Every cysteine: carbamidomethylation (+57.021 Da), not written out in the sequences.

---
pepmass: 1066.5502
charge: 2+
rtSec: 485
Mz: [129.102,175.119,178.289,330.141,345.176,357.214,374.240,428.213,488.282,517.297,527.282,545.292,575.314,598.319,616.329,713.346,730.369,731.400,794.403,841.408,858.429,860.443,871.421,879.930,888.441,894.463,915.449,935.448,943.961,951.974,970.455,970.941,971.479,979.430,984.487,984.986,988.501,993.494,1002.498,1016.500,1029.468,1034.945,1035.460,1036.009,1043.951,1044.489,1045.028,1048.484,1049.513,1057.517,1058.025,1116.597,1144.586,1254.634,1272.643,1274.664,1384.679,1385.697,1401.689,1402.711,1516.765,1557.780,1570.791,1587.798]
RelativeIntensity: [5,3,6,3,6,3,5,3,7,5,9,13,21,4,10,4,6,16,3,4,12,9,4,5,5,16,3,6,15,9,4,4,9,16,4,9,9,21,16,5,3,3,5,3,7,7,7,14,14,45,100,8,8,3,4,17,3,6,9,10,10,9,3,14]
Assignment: KTDTVANQGTKQEGVSNQVK 99%
Modifications: none | Chemical formula: C87H150N28O34 | Error: -0.5 ppm | From protein: Ribosome-binding protein 1 (Rrbp1, Q99PL5) | Position in protein: 742-761 | Organism: Mus musculus | Order not fixed by the main ion series: T4-V5, G14-V15
Peak labels: 374.240: y3; 488.282: y4; 575.314: y5; 731.400: y7; 860.443: y8; 988.501: y9; 1116.597: y10; 1274.664: y12; 1402.711: y13; 1516.765: y14; 1587.798: y15; 794.403: y15 2+; 894.463: y17 2+; 951.974: y18 2+; 1002.498: y19 2+; 345.176: b3; 545.292: b5; 616.329: b6; 730.369: b7; 858.429: b8; 915.449: b9; 1016.500: b10; 1144.586: b11; 1272.643: b12; 1401.689: b13; 1557.780: b15; 879.930: b17 2+; 943.961: b18 2+; 993.494: b19 2+; 129.102: y1-H2O; 357.214: y3-NH3; 971.479: y9-NH3; 1385.697: y13-NH3; 428.213: b4-H2O; 527.282: b5-H2O; 598.319: b6-H2O; 713.346: b7-NH3; 841.408: b8-NH3; 1254.634: b12-H2O; 871.421: b17-NH3 2+; 935.448: b18-NH3 2+; 984.487: b19-H2O 2+; 984.986: b19-NH3 2+; 517.297: a5; 1058.025: prec-NH3 2+; 330.141: int SNQ

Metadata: The sample was prepared from Mus musculus. Sample conditions: material: chromatoid body from testis; genotype: Smg6 germ-cell conditional knockout (Ngn3-Cre); extract: DDX4 immunoprecipitation (chromatoid body isolation). Cleaved with trypsin. Mass spectrometer LTQ Orbitrap Elite, fragmentation HCD.